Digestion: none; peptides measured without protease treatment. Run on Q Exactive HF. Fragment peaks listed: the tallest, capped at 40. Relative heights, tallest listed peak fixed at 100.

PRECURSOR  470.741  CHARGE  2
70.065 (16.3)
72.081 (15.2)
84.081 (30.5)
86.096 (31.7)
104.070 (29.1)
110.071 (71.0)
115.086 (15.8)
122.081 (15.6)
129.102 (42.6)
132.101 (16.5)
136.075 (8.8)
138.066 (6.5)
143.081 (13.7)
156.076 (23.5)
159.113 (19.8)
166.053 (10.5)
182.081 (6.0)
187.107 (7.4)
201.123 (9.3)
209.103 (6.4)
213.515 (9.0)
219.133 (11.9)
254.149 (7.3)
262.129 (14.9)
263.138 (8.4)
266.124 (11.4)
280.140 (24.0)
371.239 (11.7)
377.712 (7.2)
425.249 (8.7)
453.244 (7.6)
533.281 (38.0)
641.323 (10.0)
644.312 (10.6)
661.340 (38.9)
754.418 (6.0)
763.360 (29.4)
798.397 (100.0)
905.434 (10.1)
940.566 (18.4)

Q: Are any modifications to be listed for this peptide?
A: No modifications to list.

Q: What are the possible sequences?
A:
1. AAHQGGRPF (0.99)

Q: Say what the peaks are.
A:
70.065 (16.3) imm(P)
72.081 (15.2) unknown
84.081 (30.5) unknown
86.096 (31.7) unknown
104.070 (29.1) unknown
110.071 (71.0) imm(H)
115.086 (15.8) a2
122.081 (15.6) unknown
129.102 (42.6) unknown
132.101 (16.5) unknown
136.075 (8.8) unknown
138.066 (6.5) unknown
143.081 (13.7) b2
156.076 (23.5) unknown
159.113 (19.8) unknown
166.053 (10.5) unknown
182.081 (6.0) unknown
187.107 (7.4) unknown
201.123 (9.3) unknown
209.103 (6.4) int. AH
213.515 (9.0) unknown
219.133 (11.9) unknown
254.149 (7.3) unknown
262.129 (14.9) b3-18
263.138 (8.4) y2
266.124 (11.4) int. HQ
280.140 (24.0) b3
371.239 (11.7) unknown
377.712 (7.2) unknown
425.249 (8.7) unknown
453.244 (7.6) unknown
533.281 (38.0) y5
641.323 (10.0) unknown
644.312 (10.6) y6-17
661.340 (38.9) y6
754.418 (6.0) unknown
763.360 (29.4) unknown
798.397 (100.0) y7
905.434 (10.1) unknown
940.566 (18.4) unknown

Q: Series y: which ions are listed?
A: y2, y5, y6 and y7.

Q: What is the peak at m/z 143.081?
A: Assignment for m/z 143.081: b2, i.e. the first 2 residues (AA), charge 1+.

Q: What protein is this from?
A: Zinc finger protein 865 (ZNF865, P0CJ78, Homo sapiens), residues 1009 to 1017.

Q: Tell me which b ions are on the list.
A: b2 and b3.